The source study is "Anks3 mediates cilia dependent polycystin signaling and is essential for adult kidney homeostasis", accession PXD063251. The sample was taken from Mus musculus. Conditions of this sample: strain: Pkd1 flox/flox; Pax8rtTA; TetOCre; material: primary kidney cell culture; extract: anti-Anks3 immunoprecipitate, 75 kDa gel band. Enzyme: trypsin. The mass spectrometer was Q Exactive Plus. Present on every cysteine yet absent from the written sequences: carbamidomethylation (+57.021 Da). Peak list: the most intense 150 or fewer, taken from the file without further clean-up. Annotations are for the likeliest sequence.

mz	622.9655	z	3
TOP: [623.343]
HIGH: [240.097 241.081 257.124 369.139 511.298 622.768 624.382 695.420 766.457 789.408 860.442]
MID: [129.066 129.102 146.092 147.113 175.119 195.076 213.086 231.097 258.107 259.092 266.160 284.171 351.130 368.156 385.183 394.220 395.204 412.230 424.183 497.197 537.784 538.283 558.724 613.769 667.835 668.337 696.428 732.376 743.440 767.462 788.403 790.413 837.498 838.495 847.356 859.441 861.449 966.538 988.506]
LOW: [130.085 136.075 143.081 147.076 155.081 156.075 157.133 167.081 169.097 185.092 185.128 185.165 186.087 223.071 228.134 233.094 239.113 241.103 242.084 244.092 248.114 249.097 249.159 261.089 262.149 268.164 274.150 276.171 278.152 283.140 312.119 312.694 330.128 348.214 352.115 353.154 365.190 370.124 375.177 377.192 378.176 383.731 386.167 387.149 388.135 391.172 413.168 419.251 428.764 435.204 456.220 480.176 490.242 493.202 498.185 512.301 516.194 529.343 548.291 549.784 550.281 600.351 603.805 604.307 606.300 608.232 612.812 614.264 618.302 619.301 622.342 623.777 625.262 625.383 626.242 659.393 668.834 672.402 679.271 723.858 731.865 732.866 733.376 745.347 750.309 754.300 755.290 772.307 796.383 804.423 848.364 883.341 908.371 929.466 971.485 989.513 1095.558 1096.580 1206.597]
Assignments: 147.113 is y1+ +K; 284.171 is y2+ +H; 412.230 is y3+ +Q; 511.298 is y4+ +V; 312.694 is y5++ +L; 695.420 is y6+ +A; 348.214 is y6++; 766.457 is y7+ +A; 383.731 is y7++; 837.498 is y8+ +A; 419.251 is y8++; 966.538 is y9+ +E; 548.291 is y10++ +E; 612.812 is y11++ +E; 259.092 is b2+ +EE; 387.149 is b3+ +Q; 772.307 is b6+ +QQE; 129.102 is y1-H2O+; 130.085 is y1-NH3+; 266.160 is y2-H2O+; 394.220 is y3-H2O+; 395.204 is y3-NH3+; 1206.597 is y11-H2O+; 603.805 is y11-H2O++; 604.307 is y11-NH3++; 667.835 is y12-H2O++; 668.337 is y12-NH3++; 731.865 is y13-H2O++; 796.383 is y14-NH3++; 241.081 is b2-H2O+; 369.139 is b3-H2O+; 370.124 is b3-NH3+; 497.197 is b4-H2O+; 498.185 is b4-NH3+; 625.262 is b5-H2O+; 626.242 is b5-NH3+; 754.300 is b6-H2O+; 755.290 is b6-NH3+; 883.341 is b7-H2O+; 231.097 is a2+; 143.081 is int. AA; 157.133 is int. AL-CO; 185.128 is int. AL; 228.134 is int. VQ; 240.097 is int. EQ-H2O; 257.124 is int. QQ; 258.107 is int. EQ; 312.119 is int. EEA-H2O; 330.128 is int. EEA; 365.190 is int. VQH; 368.156 is int. EQQ-H2O; 385.183 is int. QQQ; 386.167 is int. EQQ; 388.135 is int. EEE; 516.194 is int. QEEE; 241.103 is int. EQ-H2O M+1; 242.084 is b2-H2O+ M+1; 512.301 is y4+ M+1; 668.834 is y12-NH3++ M+1; 696.428 is y6+ M+1; 767.462 is y7+ M+1; 838.495 is y8+ M+1
First choice: EEQQQEEEAAALVQHK - very high, 99%
Modifications: none | Chemical formula: C77H123N23O31 | Monoisotopic mass: 1865.8755 Da | Precursor mass error: -0.5 ppm | Intensity explained: 46% | Bond coverage: 13 of 15 | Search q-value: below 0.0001 | Protein: WD repeat-containing protein 91 (Wdr91, Q7TMQ7)